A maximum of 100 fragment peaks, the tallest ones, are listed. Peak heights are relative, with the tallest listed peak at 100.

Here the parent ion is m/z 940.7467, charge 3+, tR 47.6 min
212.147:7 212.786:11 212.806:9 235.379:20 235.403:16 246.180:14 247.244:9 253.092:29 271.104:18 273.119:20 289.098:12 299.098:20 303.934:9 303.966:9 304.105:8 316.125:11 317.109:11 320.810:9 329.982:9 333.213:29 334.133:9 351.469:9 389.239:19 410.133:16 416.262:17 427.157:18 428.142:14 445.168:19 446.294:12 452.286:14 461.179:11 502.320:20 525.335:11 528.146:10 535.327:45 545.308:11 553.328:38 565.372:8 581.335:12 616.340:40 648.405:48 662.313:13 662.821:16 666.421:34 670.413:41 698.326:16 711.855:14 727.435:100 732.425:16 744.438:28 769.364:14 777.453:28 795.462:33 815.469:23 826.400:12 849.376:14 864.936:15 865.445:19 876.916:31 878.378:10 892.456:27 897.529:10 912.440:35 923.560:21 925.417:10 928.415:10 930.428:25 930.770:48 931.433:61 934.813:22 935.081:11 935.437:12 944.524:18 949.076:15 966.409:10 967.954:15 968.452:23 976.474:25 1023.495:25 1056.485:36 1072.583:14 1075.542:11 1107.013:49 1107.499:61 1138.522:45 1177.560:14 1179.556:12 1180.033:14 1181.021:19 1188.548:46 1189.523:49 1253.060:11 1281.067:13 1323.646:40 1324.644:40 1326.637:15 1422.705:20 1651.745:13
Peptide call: GDSGQYTC(+57.02)QATNDVGKDMC(+57.02)SAQLSVK
Reliability: 99%
Could also be: none
Molecular formula: C112H182N34O45S3; Theoretical neutral mass: 2819.2160 Da; Intensity explained: 36%; Bonds covered: 19 of 25; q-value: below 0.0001; From protein: Titin (Ttn, A2ASS6); Taxon: Mus musculus; Neutral mass: 2819.218 Da; Order not shown by the fragments: G1-S3, G15-K16, S20-Q22, V25-K26
Labelled peaks:
246.180: y2
273.119: internal-SGQ
299.098: b4-H2O
317.109: b4
333.213: y3
427.157: b5-H2O
428.142: b5-NH3
445.168: b5
446.294: y4
461.179: internal-TC(+57.02)QA
662.313: y12++
662.821: y12++ M+1
711.855: y13++
732.425: y7
769.364: y14++
826.400: y15++
876.916: y16++
892.456: y8
912.440: y17++
935.081: precursor-NH3+++
967.954: y18-NH3++
968.452: y18-NH3++ M+1
976.474: y18++
1023.495: y9
1056.485: y19++
1107.013: y20++
1138.522: y10
1180.033: y21-NH3++
1188.548: y21++
1281.067: y23++
1323.646: y12
1324.644: y12 M+1
1422.705: y13
1651.745: y15

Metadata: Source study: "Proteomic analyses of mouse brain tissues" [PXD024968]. The sample is from Mus musculus. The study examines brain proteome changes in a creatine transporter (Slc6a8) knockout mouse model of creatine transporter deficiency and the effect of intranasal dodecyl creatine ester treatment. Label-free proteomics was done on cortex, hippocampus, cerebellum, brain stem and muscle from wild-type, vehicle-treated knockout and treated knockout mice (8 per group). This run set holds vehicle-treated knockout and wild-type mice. Tissue proteins run briefly into an SDS-PAGE gel, single band excised, trypsin digested; label-free shotgun LC-MS/MS on a Q Exactive HF; Mascot search against mouse SwissProt. The digest was prepared with trypsin. The peptide ions were fragmented by HCD; the mass spectrometer was Q Exactive HF.